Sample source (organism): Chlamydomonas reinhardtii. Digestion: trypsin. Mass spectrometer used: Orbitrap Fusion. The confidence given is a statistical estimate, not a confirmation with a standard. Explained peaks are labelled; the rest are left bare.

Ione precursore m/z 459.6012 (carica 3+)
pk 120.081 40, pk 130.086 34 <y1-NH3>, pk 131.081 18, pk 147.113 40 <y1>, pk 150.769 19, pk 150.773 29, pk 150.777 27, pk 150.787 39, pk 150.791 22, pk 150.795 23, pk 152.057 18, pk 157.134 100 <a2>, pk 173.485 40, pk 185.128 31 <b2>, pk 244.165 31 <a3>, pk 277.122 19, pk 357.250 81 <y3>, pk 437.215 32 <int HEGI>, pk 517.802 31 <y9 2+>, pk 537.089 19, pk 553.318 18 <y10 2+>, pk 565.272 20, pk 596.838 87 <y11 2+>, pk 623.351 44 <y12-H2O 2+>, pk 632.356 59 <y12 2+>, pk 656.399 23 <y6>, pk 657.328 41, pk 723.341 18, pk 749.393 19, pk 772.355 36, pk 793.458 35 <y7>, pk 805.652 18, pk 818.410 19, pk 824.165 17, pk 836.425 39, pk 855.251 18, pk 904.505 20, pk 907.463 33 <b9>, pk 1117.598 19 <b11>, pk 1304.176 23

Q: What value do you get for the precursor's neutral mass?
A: Using (m/z − 1.00728) × 3, the mass is 1375.782 Da.

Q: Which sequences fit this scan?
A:
#1 LASALQHEGIPLK 99%

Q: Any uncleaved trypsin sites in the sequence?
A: No, none.

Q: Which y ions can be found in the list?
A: y1, y3, y6, y7, y9, y10, y11 and y12.